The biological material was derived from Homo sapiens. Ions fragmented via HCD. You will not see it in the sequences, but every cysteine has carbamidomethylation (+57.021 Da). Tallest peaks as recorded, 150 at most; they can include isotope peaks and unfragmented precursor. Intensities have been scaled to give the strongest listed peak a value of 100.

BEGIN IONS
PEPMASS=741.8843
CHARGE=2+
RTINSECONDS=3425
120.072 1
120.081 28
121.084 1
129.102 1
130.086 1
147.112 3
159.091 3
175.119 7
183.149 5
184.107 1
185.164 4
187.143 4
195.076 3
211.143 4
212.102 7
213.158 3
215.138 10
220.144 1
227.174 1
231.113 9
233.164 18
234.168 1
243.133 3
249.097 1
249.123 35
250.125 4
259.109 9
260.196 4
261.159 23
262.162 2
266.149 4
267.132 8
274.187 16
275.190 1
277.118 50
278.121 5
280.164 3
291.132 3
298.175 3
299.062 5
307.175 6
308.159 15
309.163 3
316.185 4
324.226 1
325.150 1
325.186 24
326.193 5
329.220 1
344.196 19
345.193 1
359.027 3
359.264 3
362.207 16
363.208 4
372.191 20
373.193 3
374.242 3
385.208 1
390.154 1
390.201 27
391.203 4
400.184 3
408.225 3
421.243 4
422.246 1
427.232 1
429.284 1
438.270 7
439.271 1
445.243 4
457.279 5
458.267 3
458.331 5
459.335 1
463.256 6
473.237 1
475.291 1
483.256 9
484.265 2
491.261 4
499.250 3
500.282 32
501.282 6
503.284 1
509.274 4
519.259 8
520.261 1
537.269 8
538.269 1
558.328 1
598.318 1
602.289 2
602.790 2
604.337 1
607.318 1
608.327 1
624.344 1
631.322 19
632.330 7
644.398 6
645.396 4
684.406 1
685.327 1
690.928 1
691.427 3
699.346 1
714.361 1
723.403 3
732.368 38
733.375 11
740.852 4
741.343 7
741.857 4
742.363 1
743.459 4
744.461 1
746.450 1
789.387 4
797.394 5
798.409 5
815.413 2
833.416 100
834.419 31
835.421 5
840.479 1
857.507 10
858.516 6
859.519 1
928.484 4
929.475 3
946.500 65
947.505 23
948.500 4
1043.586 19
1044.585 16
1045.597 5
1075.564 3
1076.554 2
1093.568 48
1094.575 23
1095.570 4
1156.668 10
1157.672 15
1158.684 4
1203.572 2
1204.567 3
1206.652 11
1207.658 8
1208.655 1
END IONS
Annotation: imm. F = 120.081, imm. F+i = 121.084, y(1) = 175.119, LT-28 internal = 187.143, LT internal = 215.138, FL-28 internal = 233.164, FL-28 internal+i = 234.168, a(2) = 249.123, a(2)+i = 250.125, b(2)-18 = 259.109, FL internal = 261.159, FL internal+i = 262.162, y(2) = 274.187, y(2)+i = 275.190, b(2) = 277.118, b(2)+i = 278.121, LTT-18 internal = 298.175, LTT internal = 316.185, a(3) = 362.207, a(3)+i = 363.208, b(3)-18 = 372.191, b(3)-18+i = 373.193, LFL internal = 374.242, b(3) = 390.201, b(3)+i = 391.203, FLF internal = 408.225, FLTT internal = 463.256, LFLT internal = 475.291, y(4)-17 = 483.256, y(4) = 500.282, y(4)+i = 501.282, a(4) = 509.274, b(4)-18 = 519.259, b(4)-18+i = 520.261, b(4) = 537.269, b(4)+i = 538.269, y(5) = 631.322, y(5)+i = 632.330, y(6)-18 = 714.361, y(6) = 732.368, y(6)+i = 733.375, y(7)-18 = 815.413, y(7) = 833.416, y(7)+i = 834.419, y(7)+2i = 835.421, y(8)-18 = 928.484, y(8)-17 = 929.475, y(8) = 946.500, y(8)+i = 947.505, y(8)+2i = 948.500, y(9)-18 = 1075.564, y(9) = 1093.568, y(9)+i = 1094.575, y(9)+2i = 1095.570, y(10) = 1206.652, y(10)+i = 1207.658, y(10)+2i = 1208.655
First choice: EFLFLTTMPEVR (0.99)
PTMs: none
Organism: Homo sapiens
Observed mass: 1481.754 Da
Stretches of unproven order: E1-F2, P9-E10